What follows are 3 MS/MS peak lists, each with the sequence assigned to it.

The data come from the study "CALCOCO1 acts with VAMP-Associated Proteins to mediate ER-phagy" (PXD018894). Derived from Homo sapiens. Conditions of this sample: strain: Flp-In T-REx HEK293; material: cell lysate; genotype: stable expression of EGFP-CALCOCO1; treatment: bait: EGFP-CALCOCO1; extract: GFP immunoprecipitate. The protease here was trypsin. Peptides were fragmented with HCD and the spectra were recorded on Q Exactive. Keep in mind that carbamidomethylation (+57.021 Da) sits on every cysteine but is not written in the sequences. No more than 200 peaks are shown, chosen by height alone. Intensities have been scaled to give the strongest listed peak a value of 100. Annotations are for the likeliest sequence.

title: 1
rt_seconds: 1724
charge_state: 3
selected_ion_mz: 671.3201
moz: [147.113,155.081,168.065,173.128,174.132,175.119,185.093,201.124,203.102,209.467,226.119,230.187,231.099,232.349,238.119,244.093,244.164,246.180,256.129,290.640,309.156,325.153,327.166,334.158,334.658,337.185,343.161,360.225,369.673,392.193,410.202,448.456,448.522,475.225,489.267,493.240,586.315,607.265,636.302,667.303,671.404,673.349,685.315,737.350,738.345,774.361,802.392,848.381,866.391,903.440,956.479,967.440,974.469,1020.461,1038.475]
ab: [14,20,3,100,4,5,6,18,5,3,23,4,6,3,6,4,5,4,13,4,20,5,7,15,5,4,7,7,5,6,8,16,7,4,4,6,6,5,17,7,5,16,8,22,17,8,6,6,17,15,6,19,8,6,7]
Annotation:
173.128	a2
226.119	int PGA
737.350	y6
155.081	int PG
967.440	y8
201.124	b2
866.391	y7
636.302	y5
673.349	y6-CH4SO
903.440	b10
147.113	y1
974.469	b11
327.166	int PGAT
360.225	y3
343.161	int ENV
1038.475	y9
231.099	int TE
185.093	int TT-H2O
802.392	y7-CH4SO
1020.461	y9-H2O
848.381	y7-H2O
325.153	int ENV-H2O
203.102	int TT
489.267	y4
246.180	y2
337.185	b4-H2O
244.093	int EN
174.132	a2 M+1
Top candidate: TVPGATTTSSAATETM[Oxidation]ENVK, almost certain

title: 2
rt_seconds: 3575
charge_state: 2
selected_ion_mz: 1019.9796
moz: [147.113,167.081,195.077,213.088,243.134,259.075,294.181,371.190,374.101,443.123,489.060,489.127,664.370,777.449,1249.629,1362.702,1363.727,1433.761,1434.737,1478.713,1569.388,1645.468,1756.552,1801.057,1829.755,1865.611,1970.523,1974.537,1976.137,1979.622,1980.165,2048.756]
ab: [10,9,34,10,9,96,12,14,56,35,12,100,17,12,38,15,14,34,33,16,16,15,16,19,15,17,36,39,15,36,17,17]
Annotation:
489.127	b4-H2O
259.075	b2-H2O
374.101	b3-H2O
1249.629	y10
1433.761	y12
664.370	y5
1362.702	y11
371.190	int LEQ
777.449	y6
294.181	y2
147.113	y1
213.088	b2-CH4SO
243.134	int IE
Top candidate: EM[Oxidation]DDVAIEDEVLEQLFK, highly likely

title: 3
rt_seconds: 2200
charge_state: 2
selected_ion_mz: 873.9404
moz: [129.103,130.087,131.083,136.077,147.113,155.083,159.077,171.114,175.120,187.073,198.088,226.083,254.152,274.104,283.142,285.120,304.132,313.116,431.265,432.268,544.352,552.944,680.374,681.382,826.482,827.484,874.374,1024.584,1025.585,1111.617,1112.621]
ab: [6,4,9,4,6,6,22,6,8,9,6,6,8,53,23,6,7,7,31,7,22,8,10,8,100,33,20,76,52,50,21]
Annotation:
826.482	y9
1024.584	y11
274.104	b3
1025.585	y11 M+1
1111.617	y12
827.484	y9 M+1
431.265	y5
283.142	int PGQ
159.077	b2
544.352	y6
1112.621	y12 M+1
187.073	int AD
131.083	a2
432.268	y5 M+1
147.113	y1
155.083	int PG
171.114	int IG
129.103	y1-H2O
130.087	y1-NH3
Top candidate: SADAGSFSPTPGQIGGAVK, highly likely